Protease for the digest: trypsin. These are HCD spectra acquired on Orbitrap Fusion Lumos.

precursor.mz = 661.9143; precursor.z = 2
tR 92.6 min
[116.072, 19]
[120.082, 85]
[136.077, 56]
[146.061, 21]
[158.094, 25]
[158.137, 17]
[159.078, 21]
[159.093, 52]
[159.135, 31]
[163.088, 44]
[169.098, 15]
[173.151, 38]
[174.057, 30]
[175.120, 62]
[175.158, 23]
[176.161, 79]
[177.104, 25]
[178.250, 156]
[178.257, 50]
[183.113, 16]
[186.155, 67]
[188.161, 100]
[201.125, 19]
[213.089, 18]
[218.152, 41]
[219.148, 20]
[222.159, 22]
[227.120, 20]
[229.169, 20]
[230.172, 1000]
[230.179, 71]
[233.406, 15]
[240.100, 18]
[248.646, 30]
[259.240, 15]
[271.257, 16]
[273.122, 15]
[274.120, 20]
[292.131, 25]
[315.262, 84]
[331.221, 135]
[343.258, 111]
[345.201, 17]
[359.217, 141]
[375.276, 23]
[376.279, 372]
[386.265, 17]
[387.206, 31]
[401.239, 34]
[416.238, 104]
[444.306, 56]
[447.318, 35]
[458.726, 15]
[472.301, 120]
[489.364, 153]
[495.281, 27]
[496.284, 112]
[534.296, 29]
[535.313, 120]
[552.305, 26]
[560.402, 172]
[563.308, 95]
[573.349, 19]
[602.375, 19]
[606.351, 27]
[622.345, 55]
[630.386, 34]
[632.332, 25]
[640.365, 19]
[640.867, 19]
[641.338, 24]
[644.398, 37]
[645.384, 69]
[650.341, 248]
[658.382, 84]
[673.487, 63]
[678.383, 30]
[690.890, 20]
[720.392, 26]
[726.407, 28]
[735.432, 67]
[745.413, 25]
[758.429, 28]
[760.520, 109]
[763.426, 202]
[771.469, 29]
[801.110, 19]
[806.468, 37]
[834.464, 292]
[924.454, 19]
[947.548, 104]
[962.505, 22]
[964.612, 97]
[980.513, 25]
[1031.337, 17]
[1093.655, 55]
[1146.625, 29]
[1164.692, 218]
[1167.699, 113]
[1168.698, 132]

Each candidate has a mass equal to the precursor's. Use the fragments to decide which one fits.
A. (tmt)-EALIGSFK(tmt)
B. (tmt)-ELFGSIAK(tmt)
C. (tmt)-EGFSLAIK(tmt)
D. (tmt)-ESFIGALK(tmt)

Best fit: C
b and y ions matched: 4 for A, 8 for B, 13 for C and 8 for D.

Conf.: 0.99
Ion assignments: cleaved tag (230.172), y1 (376.279), b6 (834.464), b4 (650.341), b5 (763.426), y3 (560.402), y2 (489.364), b1 (359.217), a1 (331.221), a3 (535.313), y5 (760.520), b7 (947.548), b2 (416.238), y7 (964.612), b3 (563.308), Imm-F (120.082), a5 (735.432), y4 (673.487), a4 (622.345), a6 (806.468), b5-H2O (745.413), internal GFS (292.131), b4-H2O (632.332), internal GFS-H2O (274.120)